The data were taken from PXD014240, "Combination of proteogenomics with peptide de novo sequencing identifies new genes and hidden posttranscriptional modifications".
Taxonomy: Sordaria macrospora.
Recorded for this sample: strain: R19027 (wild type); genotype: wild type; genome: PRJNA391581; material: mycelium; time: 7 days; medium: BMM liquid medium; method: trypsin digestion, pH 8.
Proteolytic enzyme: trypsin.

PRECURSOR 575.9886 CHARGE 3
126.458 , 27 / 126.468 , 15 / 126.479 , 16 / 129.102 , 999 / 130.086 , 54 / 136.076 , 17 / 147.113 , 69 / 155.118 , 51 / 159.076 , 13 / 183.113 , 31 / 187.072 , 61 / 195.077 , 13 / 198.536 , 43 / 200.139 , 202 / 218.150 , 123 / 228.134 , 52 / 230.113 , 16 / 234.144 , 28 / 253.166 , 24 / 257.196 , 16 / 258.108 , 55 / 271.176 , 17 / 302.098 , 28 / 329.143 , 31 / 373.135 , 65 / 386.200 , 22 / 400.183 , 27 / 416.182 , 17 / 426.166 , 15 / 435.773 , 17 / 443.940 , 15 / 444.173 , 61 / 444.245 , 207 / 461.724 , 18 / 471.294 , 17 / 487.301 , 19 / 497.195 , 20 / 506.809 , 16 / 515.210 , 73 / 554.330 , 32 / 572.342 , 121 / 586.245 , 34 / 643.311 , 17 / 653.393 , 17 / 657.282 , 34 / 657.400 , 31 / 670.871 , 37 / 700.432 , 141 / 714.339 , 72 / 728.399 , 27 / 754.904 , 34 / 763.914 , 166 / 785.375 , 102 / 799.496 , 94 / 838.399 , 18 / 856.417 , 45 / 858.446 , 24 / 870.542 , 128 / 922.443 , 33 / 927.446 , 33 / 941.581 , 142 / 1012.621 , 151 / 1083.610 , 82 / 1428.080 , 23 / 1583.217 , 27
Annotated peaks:
ion	m/z
y1-H2O+	129.102
y1-NH3+	130.086
y1+	147.113
internal AD-CO	159.076
b2-NH3+	183.113
internal AD	187.072
b2+	200.139
y2+	218.150
b3-H2O+	253.166
internal KK	257.196
internal ADA	258.108
b3+	271.176
internal DAD	302.098
internal ADAA	329.143
internal ADAD	373.135
b4+	386.200
y8++	435.773
y4+	444.245
y9++	471.294
y10++	506.809
y5-H2O+	554.330
y5+	572.342
b7+	643.311
y14++	670.871
y6+	700.432
b8+	714.339
y15++	728.399
b16++	754.904
y16++	763.914
b9+	785.375
y7+	799.496
b10-H2O+	838.399
b10+	856.417
y8+	870.542
b11+	927.446
y9+	941.581
y10+	1012.621
Best candidate: AKADADAAAAAVKKPEAK (0.99)
Calculated monoisotopic mass: 1724.9421 Da; Precursor error: +1.1 ppm; Protein: MIF4G domain-containing protein (SMACR_02142, A0A8S8ZRA9); Measured neutral mass: 1724.944 Da